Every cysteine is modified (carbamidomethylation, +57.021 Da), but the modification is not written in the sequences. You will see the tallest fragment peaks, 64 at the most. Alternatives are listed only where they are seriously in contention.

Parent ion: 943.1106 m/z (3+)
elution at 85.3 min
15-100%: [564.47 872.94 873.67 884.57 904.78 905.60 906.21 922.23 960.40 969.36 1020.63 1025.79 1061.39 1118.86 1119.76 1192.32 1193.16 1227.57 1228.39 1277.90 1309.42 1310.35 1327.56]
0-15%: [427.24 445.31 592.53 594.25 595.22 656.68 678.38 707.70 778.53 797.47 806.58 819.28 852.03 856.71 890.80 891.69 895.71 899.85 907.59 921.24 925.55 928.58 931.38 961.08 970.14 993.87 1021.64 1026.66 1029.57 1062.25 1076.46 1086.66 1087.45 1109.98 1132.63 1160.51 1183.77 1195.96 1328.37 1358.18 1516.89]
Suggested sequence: LPYAFDALEPHFDKETM(ox)EIHHDR [0.99]
Monoisotopic mass: 2826.3072 Da | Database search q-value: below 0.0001 | From protein: Superoxide dismutase [Mn/Fe] 1 (sodA, P0A0J1) | Organism: Staphylococcus aureus | Stretches of unproven order: L1-P2, P10-D13, K14-M17, H20-D22
Ions assigned:
m/z 445.31: b4
m/z 592.53: y9(2+) or b5
m/z 778.53: b7 or y12-H2O(2+)
m/z 806.58: y6
m/z 904.78: y14(2+)
m/z 969.36: y15(2+)
m/z 1020.63: b9
m/z 1021.64: b9 13C
m/z 1025.79: y16(2+)
m/z 1061.39: y17(2+)
m/z 1076.46: b18(2+)
m/z 1118.86: y18(2+)
m/z 1132.63: b19(2+)
m/z 1192.32: y19(2+)
m/z 1227.57: y20(2+)
m/z 1309.42: y21(2+)
m/z 1327.56: b22(2+)
m/z 1516.89: b13

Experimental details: The sample was taken from Staphylococcus aureus subsp. aureus str. Newman. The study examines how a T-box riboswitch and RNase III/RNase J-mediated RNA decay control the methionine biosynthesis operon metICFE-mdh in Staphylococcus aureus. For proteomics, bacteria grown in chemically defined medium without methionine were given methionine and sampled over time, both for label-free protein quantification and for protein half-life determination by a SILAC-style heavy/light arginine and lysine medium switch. Recorded for this sample: strain: Newman; material: cells; medium: chemically defined medium without methionine; treatment: methionine addition after methionine deprivation; dose: 10 mM methionine; time: 60 min after methionine addition; method: Orbitrap Elite, label-free. The proteins were cleaved with trypsin. Fragmentation | CID. Fragment tolerance: 0.5 m/z.